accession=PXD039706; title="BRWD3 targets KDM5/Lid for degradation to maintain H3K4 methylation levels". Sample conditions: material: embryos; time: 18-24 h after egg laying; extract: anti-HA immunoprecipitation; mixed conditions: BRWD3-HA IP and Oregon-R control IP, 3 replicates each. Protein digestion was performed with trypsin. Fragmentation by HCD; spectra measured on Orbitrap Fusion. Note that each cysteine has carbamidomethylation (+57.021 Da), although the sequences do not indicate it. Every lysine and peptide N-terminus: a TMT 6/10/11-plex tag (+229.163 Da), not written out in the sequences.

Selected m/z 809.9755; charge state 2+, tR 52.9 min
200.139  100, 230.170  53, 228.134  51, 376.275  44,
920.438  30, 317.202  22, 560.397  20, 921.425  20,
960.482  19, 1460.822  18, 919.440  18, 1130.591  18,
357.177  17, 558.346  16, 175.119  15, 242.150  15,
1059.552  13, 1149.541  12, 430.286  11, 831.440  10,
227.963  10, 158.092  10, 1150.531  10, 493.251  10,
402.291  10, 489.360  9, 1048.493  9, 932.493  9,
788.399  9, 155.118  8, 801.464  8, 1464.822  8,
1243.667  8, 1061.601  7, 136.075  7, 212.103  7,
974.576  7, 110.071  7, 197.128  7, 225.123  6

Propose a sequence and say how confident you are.
- SIQSGEEVAIK | 0.99

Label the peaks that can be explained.
230.170 tag ion | 317.202 b1 | 376.275 y1 | 402.291 a2 | 430.286 b2 | 489.360 y2 | 558.346 b3 | 560.397 y3 | 801.464 prec-NH3^2 | 831.440 b6 | 932.493 a7 | 960.482 b7 | 974.576 y7 | 1059.552 b8 | 1061.601 y8 | 1130.591 b9 | 1243.667 b10

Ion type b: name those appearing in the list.
b1, b2, b3, b6, b7, b8, b9 and b10.

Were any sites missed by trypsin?
It has none.

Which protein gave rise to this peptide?
Casein kinase I isoform alpha (CkIalpha, P54367), residues 39 to 49.